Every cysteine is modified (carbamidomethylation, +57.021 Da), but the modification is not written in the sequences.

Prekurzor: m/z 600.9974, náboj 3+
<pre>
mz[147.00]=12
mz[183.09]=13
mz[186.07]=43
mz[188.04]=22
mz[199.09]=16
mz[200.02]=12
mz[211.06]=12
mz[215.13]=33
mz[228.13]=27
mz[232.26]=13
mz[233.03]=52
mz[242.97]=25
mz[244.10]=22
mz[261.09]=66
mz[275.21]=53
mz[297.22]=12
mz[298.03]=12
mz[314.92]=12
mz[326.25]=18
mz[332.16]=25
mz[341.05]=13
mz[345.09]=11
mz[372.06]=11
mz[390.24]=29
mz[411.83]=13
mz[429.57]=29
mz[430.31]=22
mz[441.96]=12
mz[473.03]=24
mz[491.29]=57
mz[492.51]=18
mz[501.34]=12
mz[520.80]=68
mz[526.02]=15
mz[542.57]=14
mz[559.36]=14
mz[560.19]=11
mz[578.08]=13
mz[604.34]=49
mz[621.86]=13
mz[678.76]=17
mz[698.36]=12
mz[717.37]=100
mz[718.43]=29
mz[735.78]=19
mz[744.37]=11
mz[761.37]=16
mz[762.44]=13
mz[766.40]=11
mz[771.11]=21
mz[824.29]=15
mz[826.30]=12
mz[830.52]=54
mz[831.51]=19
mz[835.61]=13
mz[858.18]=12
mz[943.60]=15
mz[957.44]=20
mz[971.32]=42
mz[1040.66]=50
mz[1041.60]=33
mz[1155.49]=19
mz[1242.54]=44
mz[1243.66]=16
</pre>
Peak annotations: y(6) = 717.37, y(9)(2+) = 520.80, b(2) = 261.09, y(4) = 491.29, y(7) = 830.52, y(2) = 275.21, a(2) = 233.03, y(9) = 1040.66, y(5) = 604.34, b(9) = 971.32, y(9) isotope = 1041.60, y(3) = 390.24, y(6) isotope = 718.43, b(8)(2+) = 429.57, b(3) = 332.16, b(2)-H2O = 242.97, y(14)(2+) = 771.11, y(7) isotope = 831.51, b(7) = 761.37, y(8) = 943.60, b(5) = 559.36, y(15)(2+) = 835.61, y(11)(2+) = 621.86, y(1) = 147.00
Suggested sequence: MEANLSDPLILITDKK, probability 99%
Theoretical neutral mass: 1799.9703 Da | Precursor mass error: +0.0 ppm | Matched intensity: 57% | Bonds covered: 13 of 15 | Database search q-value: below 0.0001 | Taxon: Filifactor alocis | Observed mass: 1799.970 Da | Stretches of unproven order: N4-L5, S6-D7

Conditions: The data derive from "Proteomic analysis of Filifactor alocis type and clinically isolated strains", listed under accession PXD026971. The analysed material came from Filifactor alocis. Sample conditions: material: cells; medium: fastidious anaerobe agar; time: 3 days; extract: tryptic digest (PreOmics iST). Peptides were generated by digestion with trypsin. Measured on Orbitrap Fusion (HCD). Low-resolution MS/MS; allow 0.5 m/z on fragment masses.